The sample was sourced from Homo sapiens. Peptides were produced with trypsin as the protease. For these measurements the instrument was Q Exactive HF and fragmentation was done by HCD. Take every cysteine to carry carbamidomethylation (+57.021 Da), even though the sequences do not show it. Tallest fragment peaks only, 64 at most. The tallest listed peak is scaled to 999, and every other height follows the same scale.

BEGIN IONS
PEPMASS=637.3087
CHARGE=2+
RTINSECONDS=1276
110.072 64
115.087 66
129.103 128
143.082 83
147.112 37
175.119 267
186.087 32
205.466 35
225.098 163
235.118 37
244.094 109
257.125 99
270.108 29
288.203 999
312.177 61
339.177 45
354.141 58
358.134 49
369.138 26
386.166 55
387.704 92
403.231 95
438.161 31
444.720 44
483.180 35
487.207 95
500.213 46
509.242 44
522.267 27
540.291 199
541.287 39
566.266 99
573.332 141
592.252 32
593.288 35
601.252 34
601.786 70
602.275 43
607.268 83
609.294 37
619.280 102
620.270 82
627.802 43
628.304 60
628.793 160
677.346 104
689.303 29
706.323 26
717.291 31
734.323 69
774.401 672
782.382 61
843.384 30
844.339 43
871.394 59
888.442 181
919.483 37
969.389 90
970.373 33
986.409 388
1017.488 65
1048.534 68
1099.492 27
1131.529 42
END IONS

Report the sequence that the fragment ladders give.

Given a precursor m/z of 637.3087 and a charge of 2+, the neutral mass equals 1272.603 Da.

In the y series, reading runs from the C-terminus and begins at water plus a proton (19.018):
y1 175.119: +156.101 = R
y2 288.203: +113.084 = L/I
y3 403.231: +115.028 = D
y4 540.291: +137.060 = H
y5 677.346: +137.055 = H
y6 774.401: +97.055 = P
y7 888.442: +114.041 = N
y8 1017.488: +129.046 = E
y9 1131.529: +114.041 = N
Taking the last y ion from MH+ leaves 142.08 = possibly A + A

b ions: N-terminus first, starting mass one proton (1.007):
b2 143.082: +142.075 = possibly A + A
b3 257.125: +114.043 = N
b4 386.166: +129.041 = E
b5 500.213: +114.047 = N
b7 734.323: +234.110 = a gap that may be A + Y, or F + S, or H + P (this step gives no order)
b8 871.394: +137.071 = H
b9 986.409: +115.015 = D
b10 1099.492: +113.083 = L/I
From the last b ion to the whole peptide (MH+ - H2O): 156.11 = R

Partial sequence: [gap 142.075]NENPHHDLR. Each L may be isoleucine.

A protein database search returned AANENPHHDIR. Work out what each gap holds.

- AA: calculated 142.074, observed 142.075
Peptide mass: 1272.596 Da (calculated).

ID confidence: 99%
Peak labels:
175.119: y1
288.203: y2
403.231: y3
540.291: y4
677.346: y5
339.177: y5^2+
774.401: y6
387.704: y6^2+
888.442: y7
444.720: y7^2+
1017.488: y8
509.242: y8^2+
1131.529: y9
566.266: y9^2+
601.786: y10^2+
143.082: b2
257.125: b3
386.166: b4
500.213: b5
734.323: b7
871.394: b8
986.409: b9
1099.492: b10
369.138: b4-NH3
483.180: b5-NH3
717.291: b7-NH3
969.389: b9-NH3
115.087: a2
706.323: a7
843.384: a8
628.304: prec-H2O^2+
628.793: prec-NH3^2+
186.087: internal-AN
235.118: internal-PH
244.094: internal-NE
358.134: internal-NEN
487.207: internal-PHHD
110.072: imm H